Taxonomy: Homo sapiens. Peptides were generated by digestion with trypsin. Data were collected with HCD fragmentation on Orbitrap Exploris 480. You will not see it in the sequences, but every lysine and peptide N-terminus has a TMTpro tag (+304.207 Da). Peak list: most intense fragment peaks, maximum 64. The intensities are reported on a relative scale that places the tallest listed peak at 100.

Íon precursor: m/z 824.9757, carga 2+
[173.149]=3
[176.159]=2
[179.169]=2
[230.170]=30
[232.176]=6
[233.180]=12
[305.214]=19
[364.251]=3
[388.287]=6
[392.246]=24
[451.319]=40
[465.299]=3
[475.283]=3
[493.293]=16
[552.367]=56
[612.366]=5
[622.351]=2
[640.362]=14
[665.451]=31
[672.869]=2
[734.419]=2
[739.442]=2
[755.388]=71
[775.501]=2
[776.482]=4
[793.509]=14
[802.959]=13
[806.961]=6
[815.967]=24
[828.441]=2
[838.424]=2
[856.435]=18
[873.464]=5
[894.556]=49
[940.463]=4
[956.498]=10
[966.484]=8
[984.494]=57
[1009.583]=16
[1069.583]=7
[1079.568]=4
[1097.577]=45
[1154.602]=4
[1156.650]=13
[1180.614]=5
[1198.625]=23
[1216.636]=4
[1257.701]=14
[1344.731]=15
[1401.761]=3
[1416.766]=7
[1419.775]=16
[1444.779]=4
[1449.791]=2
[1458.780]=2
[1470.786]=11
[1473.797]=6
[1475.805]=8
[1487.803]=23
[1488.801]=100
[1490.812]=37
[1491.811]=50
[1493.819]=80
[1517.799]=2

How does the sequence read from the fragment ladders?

The precursor has m/z 824.9757 and charge 2+, which gives a neutral mass of 1647.937 Da.

y ladder (C-terminus first), start = water + proton (19.018):
y1 451.319: +432.301 = K(+304.21)
y2 552.367: +101.048 = T
y3 665.451: +113.084 = L/I
y4 793.509: +128.058 = Q
y5 894.556: +101.047 = T
y6 1009.583: +115.027 = D
y7 1156.650: +147.067 = F
y8 1257.701: +101.051 = T
Delta (MH+ - last y): 391.24 = S with the terminal +304.21

The b ions, taken from the N-terminus, build up from a proton (1.007):
b1 392.246: +391.239 = S with the terminal +304.21
b2 493.293: +101.047 = T
b3 640.362: +147.069 = F
b4 755.388: +115.026 = D
b5 856.435: +101.047 = T
b6 984.494: +128.059 = Q
b7 1097.577: +113.083 = L/I
b8 1198.625: +101.048 = T
What is left from the last b ion to MH+ less water: 432.31 = K(+304.21)

Match: STFDTQITK, calculated mass 1647.933 Da. The ladders do not distinguish L from I.

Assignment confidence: almost certain, 99%
Peak labels: 451.319 [y_1], 552.367 [y_2], 665.451 [y_3], 793.509 [y_4], 894.556 [y_5], 1009.583 [y_6], 1156.650 [y_7], 1257.701 [y_8], 392.246 [b_1], 493.293 [b_2], 640.362 [b_3], 755.388 [b_4], 856.435 [b_5], 984.494 [b_6], 1097.577 [b_7], 1198.625 [b_8], 775.501 [y_4-H2O], 776.482 [y_4-NH3], 475.283 [b_2-H2O], 622.351 [b_3-H2O], 838.424 [b_5-H2O], 966.484 [b_6-H2O], 1079.568 [b_7-H2O], 1180.614 [b_8-H2O], 364.251 [a_1], 465.299 [a_2], 612.366 [a_3], 828.441 [a_5], 956.498 [a_6], 1069.583 [a_7], 815.967 [prec-H2O++], 305.214 [intact tag]